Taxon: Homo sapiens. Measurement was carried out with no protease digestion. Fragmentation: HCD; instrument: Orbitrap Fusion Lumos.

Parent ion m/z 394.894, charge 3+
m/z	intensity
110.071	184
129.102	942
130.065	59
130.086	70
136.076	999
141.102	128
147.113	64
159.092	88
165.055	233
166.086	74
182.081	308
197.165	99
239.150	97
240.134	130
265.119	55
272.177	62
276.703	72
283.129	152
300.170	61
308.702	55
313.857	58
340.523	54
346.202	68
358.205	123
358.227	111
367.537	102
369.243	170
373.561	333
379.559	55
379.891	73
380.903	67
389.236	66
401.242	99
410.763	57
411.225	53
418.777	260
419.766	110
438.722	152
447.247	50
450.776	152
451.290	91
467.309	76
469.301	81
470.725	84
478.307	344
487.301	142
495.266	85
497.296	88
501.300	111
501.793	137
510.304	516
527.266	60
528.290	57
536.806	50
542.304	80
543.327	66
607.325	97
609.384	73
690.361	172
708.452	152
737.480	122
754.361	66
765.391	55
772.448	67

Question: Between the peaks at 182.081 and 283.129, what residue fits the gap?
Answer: The observed gap, 101.048, agrees with the residue mass of threonine (T), 101.048.

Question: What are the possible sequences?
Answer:
1. VM[+15.9949]RKLQKTY - 99%

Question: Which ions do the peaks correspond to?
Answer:
imm(Y)	136.076
y(8)-CH4SO^2+	510.304
precursor-CH4SO^3+	373.561
y(1)	182.081
b(7)^2+	450.776
y(2)	283.129
b(6)-CH4SO	708.452
b(8)^2+	501.300
y(8)^2+	542.304
b(4)-CH4SO	467.309
b(6)	772.448
y(2)-H2O	265.119
y(3)	411.225

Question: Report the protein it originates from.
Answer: Serine/threonine-protein phosphatase 2A activator (PTPA, Q15257), residues 226 to 234.